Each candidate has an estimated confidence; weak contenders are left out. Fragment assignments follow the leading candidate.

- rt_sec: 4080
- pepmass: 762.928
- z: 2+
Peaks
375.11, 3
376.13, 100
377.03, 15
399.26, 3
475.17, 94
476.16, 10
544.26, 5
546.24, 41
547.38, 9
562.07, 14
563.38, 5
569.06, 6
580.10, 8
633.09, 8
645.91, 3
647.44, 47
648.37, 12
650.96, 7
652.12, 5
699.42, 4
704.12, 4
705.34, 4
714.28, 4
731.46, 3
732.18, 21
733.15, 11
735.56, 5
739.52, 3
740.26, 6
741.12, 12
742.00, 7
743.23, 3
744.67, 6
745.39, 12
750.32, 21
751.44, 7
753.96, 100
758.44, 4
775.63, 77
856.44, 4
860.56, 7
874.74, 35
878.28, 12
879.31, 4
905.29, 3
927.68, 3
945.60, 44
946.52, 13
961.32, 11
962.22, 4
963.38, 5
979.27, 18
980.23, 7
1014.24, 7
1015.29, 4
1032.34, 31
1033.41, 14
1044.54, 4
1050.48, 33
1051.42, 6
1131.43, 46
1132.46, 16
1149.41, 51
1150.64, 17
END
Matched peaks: y1 376.13, y2 475.17, y3 546.24, y4 647.44, y5 775.63, y6 874.74, y7 945.60, y8 1044.54, y9 1131.43, b5 580.10, b7 750.32, b8 878.28, b9 979.27, b10 1050.48, b11 1149.41, y6-H2O 856.44, b5-H2O 562.07, b6-H2O 633.09, b7-H2O 732.18, b9-H2O 961.32, b10-H2O 1032.34, precursor-H2O++ 753.96, y1 isotope 377.03, y2 isotope 476.16, y3 isotope 547.38, y4 isotope 648.37, b7-H2O isotope 733.15, b7 isotope 751.44, b8 isotope 879.31, y7 isotope 946.52, b9 isotope 980.23, b10 isotope 1051.42
Call: TEYSVAVQTAVK[+229.1629] (99%)
Chemical formula: C65[13C]4H114N15[15N]O22 | Calculated mass: 1523.8398 Da | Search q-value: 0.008 | Neutral mass: 1523.841 Da | Stretches of unproven order: T1-Y3

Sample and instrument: Species listed for the study: Homo sapiens and Mus musculus. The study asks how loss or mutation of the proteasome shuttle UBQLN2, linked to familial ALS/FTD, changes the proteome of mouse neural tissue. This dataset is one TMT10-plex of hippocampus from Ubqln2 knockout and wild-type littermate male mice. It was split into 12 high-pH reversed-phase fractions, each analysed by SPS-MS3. Urea lysis, reduction/alkylation, methanol-chloroform precipitation, LysC/trypsin digestion, TMT10-plex labelling, basic-pH reversed-phase fractionation (12 fractions), nanoLC C18 with SPS-MS3 on an Orbitrap Fusion. Sample details: material: hippocampus; tmt channels: Ubqln2 knockout and wild type littermates mixed; method: TMT10-plex SPS-MS3, Orbitrap Fusion; fraction: 10. Protein digestion was performed with trypsin. Fragmentation was carried out by CID. Expect fragment mass errors of up to 0.5 m/z.